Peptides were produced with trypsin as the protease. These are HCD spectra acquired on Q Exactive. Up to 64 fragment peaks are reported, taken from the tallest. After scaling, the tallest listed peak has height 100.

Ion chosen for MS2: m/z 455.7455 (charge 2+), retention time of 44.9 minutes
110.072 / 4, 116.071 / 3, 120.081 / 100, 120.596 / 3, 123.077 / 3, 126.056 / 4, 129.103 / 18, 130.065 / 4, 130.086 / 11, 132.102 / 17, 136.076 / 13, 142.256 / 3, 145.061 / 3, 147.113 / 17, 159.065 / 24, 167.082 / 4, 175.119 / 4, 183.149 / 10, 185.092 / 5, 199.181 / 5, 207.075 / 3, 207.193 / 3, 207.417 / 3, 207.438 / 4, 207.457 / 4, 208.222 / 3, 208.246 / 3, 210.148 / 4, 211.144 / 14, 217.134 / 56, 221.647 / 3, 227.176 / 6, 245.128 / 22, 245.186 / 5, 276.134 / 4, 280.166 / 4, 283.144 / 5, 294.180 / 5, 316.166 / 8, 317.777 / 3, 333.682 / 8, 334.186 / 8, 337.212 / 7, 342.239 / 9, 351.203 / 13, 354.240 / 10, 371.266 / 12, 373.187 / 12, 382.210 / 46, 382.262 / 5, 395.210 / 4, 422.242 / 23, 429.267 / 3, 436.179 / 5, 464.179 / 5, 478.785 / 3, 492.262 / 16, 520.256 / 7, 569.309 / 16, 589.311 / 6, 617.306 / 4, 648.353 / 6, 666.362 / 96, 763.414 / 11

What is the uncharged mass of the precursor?
The value is 909.476 Da, the product of (m/z − 1.00728) and 2.

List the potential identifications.
1. FPPFAGFK - very high

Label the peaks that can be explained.
y1 = 147.11, y2 = 294.18, y3 = 351.20, y4 = 422.24, y5 = 569.31, y6 = 666.36, y6^2+ = 333.68, y7 = 763.41, y7^2+ = 382.21, b2 = 245.13, b6 = 617.31, y1-H2O = 129.10, y1-NH3 = 130.09, a2 = 217.13, a6 = 589.31, FAG internal = 276.13, PFA internal = 316.17, PFAG internal = 373.19, PFAGF internal = 520.26, immonium F = 120.08